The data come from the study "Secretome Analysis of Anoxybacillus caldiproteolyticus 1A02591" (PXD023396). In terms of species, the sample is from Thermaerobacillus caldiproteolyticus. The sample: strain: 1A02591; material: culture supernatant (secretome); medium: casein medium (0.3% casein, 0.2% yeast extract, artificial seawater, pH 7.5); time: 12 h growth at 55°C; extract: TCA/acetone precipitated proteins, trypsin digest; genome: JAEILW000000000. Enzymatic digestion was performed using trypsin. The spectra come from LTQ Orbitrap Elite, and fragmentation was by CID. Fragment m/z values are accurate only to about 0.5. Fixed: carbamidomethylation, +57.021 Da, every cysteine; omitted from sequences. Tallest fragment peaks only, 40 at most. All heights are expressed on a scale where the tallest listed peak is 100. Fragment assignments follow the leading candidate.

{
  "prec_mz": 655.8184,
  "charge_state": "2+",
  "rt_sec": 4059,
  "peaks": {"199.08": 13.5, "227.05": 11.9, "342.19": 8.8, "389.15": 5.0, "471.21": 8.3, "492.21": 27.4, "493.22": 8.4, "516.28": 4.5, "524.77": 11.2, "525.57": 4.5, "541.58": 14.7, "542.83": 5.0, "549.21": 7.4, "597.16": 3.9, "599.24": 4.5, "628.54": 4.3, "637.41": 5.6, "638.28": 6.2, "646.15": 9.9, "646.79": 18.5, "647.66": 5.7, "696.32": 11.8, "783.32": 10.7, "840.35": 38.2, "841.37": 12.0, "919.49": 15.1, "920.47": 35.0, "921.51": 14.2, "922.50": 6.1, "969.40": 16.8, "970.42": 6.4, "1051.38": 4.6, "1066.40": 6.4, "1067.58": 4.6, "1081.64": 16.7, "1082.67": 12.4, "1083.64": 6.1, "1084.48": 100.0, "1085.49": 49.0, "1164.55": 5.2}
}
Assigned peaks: 199.08 is a2 | 227.05 is b2 | 342.19 is b3 | 389.15 is y3 | 471.21 is b4 | 549.21 is y4 | 597.16 is b6-H2O | 599.24 is y10(2+) | 646.79 is prec-H2O(2+) | 696.32 is y5 | 783.32 is y6 | 840.35 is y7 | 841.37 is y7 13C | 969.40 is y8 | 970.42 is y8 13C | 1051.38 is b9 | 1066.40 is y9-H2O | 1067.58 is y9-H2O 13C | 1084.48 is y9 | 1085.49 is y9 13C | 1164.55 is b10
Interpretation: IIDEGSFCEIK 99%
Molecular formula: C57H91N13O20S | Calculated mass: 1309.6224 Da | Precursor error: -0.1 ppm | Backbone bonds with an ion: 10 of 10 | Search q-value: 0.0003 | Organism: Thermaerobacillus caldiproteolyticus | Order not shown by the fragments: none